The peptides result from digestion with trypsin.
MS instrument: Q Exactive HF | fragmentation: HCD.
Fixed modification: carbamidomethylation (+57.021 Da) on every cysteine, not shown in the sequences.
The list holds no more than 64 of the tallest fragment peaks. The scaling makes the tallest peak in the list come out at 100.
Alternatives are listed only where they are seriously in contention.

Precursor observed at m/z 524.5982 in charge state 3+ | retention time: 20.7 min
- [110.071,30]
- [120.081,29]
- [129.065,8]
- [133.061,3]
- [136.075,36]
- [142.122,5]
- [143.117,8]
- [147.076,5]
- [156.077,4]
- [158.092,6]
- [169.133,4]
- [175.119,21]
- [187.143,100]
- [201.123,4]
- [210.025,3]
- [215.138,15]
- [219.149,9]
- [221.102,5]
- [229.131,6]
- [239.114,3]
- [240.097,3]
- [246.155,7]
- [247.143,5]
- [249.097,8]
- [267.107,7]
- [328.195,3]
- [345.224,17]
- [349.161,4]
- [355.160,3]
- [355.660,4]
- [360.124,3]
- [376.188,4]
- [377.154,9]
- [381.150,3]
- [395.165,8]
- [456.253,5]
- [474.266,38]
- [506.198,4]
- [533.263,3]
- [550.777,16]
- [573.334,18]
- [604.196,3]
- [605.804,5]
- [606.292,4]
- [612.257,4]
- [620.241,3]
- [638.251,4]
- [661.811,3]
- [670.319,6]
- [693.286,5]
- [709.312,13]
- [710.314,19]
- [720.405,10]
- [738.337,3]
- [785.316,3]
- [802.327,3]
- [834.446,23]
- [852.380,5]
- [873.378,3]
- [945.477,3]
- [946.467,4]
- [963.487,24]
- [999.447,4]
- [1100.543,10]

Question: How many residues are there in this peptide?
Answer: 13 amino acid residues.

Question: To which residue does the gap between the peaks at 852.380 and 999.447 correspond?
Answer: The spacing of 147.067 matches phenylalanine (F), whose residue mass is 147.068.

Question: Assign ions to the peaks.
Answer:
immonium H 110.071
immonium F 120.081
y1-17 158.092
y1 175.119
a2 187.143
b2 215.138
int(FV-28) 219.149
y2-17 229.131
int(HE-28) 239.114
y2 246.155
int(FV) 247.143
int(HE-18) 249.097
int(HE) 267.107
y3-17 328.195
y3 345.224
int(FVE) 376.188
int(EQH-18) 377.154
int(HEN) 381.150
int(EQH) 395.165
y4-18 456.253
y4 474.266
y9^2 550.777
y5 573.334
y10-18^2 605.804
y10-17^2 606.292
y11-18^2 670.319
y6 720.405
b6 738.337
y7 834.446
b7 852.380
y8-18 945.477
y8-17 946.467
y8 963.487
b8 999.447
y9 1100.543

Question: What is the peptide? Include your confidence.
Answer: TLEQHENFVEVAR (99%)

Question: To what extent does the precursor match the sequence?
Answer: -0.8 ppm, based on a calculated m/z of 524.5986.